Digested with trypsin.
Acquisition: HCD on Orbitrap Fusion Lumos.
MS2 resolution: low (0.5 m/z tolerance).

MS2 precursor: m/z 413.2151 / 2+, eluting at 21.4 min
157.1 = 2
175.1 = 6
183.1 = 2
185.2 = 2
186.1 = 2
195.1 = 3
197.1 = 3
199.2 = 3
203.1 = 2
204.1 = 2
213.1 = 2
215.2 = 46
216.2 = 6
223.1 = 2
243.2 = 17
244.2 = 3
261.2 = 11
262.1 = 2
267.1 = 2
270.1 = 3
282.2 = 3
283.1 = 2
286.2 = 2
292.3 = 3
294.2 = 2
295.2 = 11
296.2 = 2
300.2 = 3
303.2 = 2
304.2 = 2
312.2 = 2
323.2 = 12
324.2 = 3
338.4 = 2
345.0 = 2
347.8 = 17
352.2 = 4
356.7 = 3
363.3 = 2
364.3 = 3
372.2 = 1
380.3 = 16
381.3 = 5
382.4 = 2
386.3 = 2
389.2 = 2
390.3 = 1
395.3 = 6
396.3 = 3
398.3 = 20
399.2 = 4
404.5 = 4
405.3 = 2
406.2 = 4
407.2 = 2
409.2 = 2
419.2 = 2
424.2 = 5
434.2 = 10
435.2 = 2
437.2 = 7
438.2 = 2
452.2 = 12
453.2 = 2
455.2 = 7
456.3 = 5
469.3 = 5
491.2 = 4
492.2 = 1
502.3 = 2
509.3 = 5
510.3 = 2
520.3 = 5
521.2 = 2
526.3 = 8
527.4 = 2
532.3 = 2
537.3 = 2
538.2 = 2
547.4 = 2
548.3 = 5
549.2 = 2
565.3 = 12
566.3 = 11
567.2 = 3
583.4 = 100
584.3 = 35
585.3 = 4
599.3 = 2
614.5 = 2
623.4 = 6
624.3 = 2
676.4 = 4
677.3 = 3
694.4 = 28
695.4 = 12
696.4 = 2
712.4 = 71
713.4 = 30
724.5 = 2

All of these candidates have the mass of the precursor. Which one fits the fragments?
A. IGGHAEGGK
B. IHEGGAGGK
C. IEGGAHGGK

C fits best.

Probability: 0.99
Interpreted peaks:
m/z 204.1: y(2) +GK
m/z 261.2: y(3) +G
m/z 398.3: y(4) +H
m/z 469.3: y(5) +A
m/z 526.3: y(6) +G
m/z 583.4: y(7) +G
m/z 712.4: y(8) +E
m/z 243.2: b(2) +IE
m/z 300.2: b(3) +G
m/z 565.3: b(6) +GAH
m/z 380.3: y(4)-18
m/z 452.2: y(5)-17
m/z 509.3: y(6)-17
m/z 694.4: y(8)-18
m/z 347.8: y(8)-18(2+)
m/z 282.2: b(3)-18
m/z 215.2: a(2)
m/z 399.2: y(4) isotope
m/z 453.2: y(5)-17 isotope
m/z 510.3: y(6)-17 isotope
m/z 527.4: y(6) isotope
m/z 584.3: y(7) isotope
m/z 713.4: y(8) isotope